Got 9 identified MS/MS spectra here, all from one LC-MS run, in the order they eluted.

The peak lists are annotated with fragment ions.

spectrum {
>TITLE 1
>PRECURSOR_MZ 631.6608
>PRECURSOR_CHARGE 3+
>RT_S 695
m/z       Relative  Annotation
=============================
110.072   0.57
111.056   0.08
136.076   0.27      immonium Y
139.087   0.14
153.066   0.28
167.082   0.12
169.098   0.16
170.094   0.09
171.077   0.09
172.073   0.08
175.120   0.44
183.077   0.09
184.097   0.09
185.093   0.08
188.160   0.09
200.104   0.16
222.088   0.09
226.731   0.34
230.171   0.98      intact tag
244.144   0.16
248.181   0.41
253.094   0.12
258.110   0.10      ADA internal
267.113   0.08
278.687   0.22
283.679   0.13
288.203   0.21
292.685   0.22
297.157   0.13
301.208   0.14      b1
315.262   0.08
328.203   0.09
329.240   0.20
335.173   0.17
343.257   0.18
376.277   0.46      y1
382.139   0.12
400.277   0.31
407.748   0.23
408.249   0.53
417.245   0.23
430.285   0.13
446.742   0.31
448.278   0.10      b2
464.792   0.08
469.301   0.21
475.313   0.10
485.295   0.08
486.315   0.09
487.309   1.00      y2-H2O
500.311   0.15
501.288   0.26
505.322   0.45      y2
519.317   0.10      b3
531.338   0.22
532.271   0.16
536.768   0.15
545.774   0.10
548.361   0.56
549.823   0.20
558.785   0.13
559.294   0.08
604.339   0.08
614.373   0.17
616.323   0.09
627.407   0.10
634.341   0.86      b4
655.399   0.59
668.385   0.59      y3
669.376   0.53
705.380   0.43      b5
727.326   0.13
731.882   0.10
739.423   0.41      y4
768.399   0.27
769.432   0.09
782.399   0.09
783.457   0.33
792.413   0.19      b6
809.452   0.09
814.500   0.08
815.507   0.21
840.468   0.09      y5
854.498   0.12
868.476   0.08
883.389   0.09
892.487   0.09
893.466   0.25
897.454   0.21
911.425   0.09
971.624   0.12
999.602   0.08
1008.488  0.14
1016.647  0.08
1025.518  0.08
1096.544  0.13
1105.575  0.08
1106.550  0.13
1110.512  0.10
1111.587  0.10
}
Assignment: [TMT6plex]-AFADASM[Oxidation]NTAYEK[TMT6plex] - 0.99
Modified residues: a TMT 6/10/11-plex tag on the N-terminus, oxidation on M7 and a TMT 6/10/11-plex tag on K13
Theoretical neutral mass: 1891.9392 Da

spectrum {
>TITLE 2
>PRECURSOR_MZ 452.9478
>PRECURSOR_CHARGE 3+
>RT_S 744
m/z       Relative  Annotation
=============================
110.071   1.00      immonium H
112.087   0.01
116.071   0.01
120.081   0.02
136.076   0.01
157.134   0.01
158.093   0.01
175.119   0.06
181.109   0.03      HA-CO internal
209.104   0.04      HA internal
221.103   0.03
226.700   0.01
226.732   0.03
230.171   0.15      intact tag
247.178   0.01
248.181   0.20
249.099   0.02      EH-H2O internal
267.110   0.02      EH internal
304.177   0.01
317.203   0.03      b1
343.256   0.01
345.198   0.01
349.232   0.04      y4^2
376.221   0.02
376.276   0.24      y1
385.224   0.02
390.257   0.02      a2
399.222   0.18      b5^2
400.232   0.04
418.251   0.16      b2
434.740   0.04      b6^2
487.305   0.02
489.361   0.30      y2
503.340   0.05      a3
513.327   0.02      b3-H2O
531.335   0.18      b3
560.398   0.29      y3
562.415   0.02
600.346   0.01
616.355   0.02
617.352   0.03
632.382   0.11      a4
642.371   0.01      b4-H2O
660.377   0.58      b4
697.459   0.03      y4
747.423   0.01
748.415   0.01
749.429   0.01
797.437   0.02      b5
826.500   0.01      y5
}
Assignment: [TMT6plex]-STLEHALK[TMT6plex] - 0.90
Modified residues: a TMT 6/10/11-plex tag on the N-terminus and a TMT 6/10/11-plex tag on K8
Theoretical neutral mass: 1355.8178 Da

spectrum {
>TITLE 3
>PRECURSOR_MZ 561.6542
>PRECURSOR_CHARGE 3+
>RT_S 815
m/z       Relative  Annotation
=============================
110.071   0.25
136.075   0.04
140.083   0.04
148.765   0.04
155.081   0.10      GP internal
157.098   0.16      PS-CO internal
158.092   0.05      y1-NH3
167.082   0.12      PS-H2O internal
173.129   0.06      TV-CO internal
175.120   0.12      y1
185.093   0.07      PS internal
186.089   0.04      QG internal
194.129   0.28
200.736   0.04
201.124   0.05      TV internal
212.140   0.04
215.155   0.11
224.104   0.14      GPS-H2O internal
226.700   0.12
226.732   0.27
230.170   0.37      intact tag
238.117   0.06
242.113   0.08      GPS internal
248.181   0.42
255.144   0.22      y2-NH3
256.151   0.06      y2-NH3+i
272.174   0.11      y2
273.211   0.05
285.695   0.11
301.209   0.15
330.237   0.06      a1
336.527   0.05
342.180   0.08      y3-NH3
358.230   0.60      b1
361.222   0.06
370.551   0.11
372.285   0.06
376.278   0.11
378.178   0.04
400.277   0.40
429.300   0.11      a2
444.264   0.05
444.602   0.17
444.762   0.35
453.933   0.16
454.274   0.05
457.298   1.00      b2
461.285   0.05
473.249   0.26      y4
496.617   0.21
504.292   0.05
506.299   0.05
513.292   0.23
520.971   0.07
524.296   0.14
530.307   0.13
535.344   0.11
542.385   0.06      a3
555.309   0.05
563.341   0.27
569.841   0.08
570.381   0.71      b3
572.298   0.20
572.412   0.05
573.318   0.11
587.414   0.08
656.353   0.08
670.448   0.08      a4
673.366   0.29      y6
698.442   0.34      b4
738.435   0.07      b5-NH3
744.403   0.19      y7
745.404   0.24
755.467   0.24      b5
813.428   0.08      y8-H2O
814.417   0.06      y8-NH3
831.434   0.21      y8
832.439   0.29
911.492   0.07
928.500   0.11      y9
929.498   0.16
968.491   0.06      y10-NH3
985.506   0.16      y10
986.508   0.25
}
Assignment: [TMT6plex]-QVLQGPSATVNSPR - 0.99
Modified residues: a TMT 6/10/11-plex tag on the N-terminus
Theoretical neutral mass: 1681.9314 Da

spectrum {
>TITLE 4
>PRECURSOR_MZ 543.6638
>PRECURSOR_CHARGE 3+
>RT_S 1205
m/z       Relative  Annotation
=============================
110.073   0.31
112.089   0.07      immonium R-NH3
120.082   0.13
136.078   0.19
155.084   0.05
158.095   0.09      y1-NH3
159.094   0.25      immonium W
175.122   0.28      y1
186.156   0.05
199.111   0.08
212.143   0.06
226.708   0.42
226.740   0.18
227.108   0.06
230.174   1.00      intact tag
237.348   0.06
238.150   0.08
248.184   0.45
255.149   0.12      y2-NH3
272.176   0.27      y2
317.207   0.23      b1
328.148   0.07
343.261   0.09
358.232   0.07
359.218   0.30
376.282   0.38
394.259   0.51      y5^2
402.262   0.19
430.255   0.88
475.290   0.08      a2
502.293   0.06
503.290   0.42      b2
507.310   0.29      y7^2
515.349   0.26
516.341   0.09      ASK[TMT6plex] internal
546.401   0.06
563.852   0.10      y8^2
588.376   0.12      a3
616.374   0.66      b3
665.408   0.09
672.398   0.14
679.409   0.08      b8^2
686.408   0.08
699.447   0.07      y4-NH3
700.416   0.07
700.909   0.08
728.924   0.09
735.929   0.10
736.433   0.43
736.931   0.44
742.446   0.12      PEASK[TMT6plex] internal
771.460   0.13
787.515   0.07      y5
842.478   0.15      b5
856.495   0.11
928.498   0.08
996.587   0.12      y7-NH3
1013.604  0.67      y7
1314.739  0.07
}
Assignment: [TMT6plex]-SWLPEASK[TMT6plex]PR - 0.99
Modified residues: a TMT 6/10/11-plex tag on the N-terminus and a TMT 6/10/11-plex tag on K8
Theoretical neutral mass: 1627.9452 Da

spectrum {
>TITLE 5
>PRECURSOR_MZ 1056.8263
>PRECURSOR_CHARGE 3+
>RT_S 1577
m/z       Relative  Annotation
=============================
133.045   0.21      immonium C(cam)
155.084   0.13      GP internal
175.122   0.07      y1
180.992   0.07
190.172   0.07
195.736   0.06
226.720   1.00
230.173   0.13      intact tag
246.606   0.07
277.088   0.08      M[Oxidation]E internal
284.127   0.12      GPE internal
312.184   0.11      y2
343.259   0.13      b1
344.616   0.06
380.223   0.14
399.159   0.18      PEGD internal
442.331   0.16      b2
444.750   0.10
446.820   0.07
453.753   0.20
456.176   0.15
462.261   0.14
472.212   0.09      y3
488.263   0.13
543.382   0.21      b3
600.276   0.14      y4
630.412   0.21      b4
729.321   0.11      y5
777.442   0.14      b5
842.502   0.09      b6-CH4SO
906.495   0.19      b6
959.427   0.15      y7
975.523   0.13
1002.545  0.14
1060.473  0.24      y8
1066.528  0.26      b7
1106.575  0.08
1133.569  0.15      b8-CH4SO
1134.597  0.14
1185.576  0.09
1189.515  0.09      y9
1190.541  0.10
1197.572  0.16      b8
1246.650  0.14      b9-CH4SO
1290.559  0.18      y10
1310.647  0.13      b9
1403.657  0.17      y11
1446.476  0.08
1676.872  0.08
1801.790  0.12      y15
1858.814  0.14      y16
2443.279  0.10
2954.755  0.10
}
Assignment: [TMT6plex]-IVTSM[Oxidation]EC[Carbamidomethyl]MIGPEGDLTETTEEQC[Carbamidomethyl]HR - 0.99
Modified residues: a TMT 6/10/11-plex tag on the N-terminus, oxidation on M5, carbamidomethylation on C7 and carbamidomethylation on C23
Theoretical neutral mass: 3167.4082 Da

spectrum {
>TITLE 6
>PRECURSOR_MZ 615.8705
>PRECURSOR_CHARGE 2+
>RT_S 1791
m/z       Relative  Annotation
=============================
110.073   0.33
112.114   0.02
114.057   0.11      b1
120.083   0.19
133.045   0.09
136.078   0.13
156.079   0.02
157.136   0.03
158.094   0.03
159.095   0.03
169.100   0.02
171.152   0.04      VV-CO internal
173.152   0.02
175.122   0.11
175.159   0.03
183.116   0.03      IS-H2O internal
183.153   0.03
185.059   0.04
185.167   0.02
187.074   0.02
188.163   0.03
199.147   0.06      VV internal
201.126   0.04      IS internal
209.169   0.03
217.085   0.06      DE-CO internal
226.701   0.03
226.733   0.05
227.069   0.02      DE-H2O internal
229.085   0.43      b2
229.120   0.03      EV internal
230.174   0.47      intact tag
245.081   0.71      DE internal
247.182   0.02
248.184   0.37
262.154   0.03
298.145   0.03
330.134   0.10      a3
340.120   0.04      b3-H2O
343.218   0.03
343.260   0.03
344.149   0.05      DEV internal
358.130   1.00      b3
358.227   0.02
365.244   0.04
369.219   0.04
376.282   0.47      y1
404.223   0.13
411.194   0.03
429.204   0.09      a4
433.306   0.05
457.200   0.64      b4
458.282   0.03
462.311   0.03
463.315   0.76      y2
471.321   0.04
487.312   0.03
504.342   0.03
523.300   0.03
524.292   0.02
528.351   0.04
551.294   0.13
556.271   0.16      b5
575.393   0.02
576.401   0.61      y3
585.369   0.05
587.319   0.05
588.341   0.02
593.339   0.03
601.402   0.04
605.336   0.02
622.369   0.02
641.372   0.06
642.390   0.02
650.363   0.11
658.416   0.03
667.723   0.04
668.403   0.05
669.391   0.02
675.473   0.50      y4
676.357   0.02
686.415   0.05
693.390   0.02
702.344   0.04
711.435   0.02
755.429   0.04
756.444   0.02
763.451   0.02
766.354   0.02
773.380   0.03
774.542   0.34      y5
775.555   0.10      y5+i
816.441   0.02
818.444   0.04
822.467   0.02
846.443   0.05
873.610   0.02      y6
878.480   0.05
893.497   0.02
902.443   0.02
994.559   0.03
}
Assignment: [Acetyl]-ADEVVVISK[TMT6plex] - 0.99
Modified residues: acetylation on the N-terminus and a TMT 6/10/11-plex tag on K9
Theoretical neutral mass: 1229.7070 Da

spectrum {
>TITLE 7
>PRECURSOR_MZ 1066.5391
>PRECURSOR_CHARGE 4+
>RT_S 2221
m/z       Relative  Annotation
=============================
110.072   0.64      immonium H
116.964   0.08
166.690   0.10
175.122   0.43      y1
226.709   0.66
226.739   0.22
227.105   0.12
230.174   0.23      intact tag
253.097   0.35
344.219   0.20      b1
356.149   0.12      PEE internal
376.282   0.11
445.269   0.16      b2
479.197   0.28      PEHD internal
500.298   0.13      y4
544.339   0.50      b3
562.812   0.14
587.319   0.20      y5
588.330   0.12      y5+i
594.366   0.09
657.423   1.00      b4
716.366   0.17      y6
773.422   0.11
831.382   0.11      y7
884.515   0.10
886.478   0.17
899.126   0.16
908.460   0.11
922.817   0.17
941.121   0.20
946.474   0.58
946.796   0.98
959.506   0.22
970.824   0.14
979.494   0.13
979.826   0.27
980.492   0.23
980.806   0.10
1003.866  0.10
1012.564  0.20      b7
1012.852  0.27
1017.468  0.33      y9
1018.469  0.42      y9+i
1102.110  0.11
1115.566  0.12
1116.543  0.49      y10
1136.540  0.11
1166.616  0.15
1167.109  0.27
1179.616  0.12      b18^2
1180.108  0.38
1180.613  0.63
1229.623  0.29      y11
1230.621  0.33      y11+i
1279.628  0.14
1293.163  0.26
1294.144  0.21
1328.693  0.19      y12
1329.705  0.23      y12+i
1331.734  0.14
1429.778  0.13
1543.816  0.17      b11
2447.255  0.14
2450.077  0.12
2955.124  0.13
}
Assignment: [TMT6plex]-NTVIPEEPMFRPEFPSQEPEHDVVIVGEDESPIDR - 0.90
Modified residues: a TMT 6/10/11-plex tag on the N-terminus
Theoretical neutral mass: 4262.0681 Da

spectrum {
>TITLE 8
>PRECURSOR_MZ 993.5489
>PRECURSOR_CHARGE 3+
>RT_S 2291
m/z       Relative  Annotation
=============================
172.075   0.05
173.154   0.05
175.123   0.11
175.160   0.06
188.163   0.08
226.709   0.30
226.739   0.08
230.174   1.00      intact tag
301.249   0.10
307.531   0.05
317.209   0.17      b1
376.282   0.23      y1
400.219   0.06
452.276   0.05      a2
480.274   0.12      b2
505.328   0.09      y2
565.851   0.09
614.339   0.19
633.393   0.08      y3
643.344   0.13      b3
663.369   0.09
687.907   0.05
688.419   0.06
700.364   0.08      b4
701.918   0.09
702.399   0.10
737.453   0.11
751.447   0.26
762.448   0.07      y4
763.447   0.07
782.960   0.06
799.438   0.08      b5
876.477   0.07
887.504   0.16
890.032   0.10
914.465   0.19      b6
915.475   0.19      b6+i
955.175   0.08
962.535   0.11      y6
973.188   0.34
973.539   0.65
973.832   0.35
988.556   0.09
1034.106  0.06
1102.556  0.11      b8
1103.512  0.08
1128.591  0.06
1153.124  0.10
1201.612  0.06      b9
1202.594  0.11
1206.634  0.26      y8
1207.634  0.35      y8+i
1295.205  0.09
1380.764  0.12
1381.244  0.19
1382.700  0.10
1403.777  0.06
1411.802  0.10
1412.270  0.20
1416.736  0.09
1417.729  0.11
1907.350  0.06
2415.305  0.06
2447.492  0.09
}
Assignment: [TMT6plex]-SYYGVDMGVLTK[TMT6plex]PFAEEQEK[TMT6plex] - 0.99
Modified residues: a TMT 6/10/11-plex tag on the N-terminus, a TMT 6/10/11-plex tag on K12 and a TMT 6/10/11-plex tag on K20
Theoretical neutral mass: 2977.5715 Da

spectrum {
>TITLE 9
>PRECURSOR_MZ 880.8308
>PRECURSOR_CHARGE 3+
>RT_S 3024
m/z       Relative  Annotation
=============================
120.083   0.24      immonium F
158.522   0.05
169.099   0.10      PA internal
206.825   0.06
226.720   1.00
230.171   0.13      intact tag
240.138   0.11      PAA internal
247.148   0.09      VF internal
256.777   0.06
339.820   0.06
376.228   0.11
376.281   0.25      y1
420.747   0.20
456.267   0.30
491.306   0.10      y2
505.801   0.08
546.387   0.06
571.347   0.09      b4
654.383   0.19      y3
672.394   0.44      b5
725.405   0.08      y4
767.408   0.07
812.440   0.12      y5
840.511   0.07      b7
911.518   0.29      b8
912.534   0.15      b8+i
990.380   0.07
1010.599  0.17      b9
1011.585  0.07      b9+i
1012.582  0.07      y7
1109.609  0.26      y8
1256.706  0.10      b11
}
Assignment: [TMT6plex]-GGNLTPAAVFVQFPSLSAYDK[TMT6plex] - 0.99
Modified residues: a TMT 6/10/11-plex tag on the N-terminus and a TMT 6/10/11-plex tag on K21
Theoretical neutral mass: 2639.4365 Da

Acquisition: Material from Arabidopsis thaliana was analysed. The digesting enzyme was trypsin. Recorded with HCD fragmentation (instrument: Q Exactive).